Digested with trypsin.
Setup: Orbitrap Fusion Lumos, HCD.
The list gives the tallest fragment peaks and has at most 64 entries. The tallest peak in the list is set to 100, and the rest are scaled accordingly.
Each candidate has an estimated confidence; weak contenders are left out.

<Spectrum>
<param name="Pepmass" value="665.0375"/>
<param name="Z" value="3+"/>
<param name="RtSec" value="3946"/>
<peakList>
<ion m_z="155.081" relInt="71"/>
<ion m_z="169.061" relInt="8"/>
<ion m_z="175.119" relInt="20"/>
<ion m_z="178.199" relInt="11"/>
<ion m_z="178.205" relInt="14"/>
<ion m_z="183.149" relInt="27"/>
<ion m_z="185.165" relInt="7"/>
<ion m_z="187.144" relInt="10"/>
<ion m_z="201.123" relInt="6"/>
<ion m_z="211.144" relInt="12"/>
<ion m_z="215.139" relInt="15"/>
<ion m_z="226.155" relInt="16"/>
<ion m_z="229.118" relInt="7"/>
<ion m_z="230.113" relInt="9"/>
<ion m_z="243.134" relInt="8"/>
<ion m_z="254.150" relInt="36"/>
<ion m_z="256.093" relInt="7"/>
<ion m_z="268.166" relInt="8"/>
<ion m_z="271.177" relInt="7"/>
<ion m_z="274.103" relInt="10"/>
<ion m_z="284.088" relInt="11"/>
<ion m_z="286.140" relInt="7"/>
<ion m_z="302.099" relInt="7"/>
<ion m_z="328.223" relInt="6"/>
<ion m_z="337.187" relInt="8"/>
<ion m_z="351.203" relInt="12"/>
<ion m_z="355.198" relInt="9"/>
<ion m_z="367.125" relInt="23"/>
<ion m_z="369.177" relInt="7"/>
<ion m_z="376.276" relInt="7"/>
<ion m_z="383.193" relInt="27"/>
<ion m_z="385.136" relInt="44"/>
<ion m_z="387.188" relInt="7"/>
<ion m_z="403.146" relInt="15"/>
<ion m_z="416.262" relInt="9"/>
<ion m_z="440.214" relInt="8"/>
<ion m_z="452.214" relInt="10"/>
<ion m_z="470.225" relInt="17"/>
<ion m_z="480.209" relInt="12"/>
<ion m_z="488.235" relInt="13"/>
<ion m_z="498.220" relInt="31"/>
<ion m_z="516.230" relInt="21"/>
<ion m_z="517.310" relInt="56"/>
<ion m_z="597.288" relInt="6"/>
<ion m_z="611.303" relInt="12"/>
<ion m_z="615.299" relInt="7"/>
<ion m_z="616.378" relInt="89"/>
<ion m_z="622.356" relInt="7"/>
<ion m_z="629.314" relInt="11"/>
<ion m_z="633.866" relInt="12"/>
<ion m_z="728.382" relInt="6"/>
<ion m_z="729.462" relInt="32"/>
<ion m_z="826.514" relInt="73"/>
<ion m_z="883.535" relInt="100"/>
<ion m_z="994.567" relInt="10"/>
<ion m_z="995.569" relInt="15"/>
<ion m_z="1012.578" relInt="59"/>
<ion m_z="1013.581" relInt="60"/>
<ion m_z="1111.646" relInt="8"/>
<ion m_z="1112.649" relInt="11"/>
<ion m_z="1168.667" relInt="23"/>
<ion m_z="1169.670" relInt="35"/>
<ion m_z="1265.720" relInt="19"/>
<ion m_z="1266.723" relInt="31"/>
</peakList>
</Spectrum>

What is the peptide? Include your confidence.
* EGDTIIVPGVEGPIVTQIR - 0.99

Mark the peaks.
155.081: int(PG)
169.061: b2-H2O
175.119: y1
183.149: int(PI-CO)
187.144: int(TI-CO)
201.123: int(VT)
211.144: int(PI)
215.139: int(TI)
229.118: int(VE)
230.113: int(TQ)
254.150: int(VPG)
268.166: int(GPI)
271.177: y2-NH3
274.103: a3
284.088: b3-H2O
286.140: int(GVE)
302.099: b3
328.223: int(TII)
383.193: int(PGVE)
385.136: b4-H2O
387.188: int(GDTI)
403.146: b4
416.262: y3
440.214: int(PGVEG)
488.235: a5
498.220: b5-H2O
516.230: b5
517.310: y4
611.303: b6-H2O
616.378: y5
629.314: b6
728.382: b7
729.462: y6
826.514: y7
883.535: y8
994.567: y9-H2O
1012.578: y9
1013.581: y9 isotope
1111.646: y10
1112.649: y10 isotope
1168.667: y11
1265.720: y12

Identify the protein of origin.
Eukaryotic translation initiation factor 5B (Eif5b, Q05D44), residues 880 to 898.

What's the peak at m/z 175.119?
The ion at m/z 175.119 is y1, corresponding to the last residue (R), charge 1+.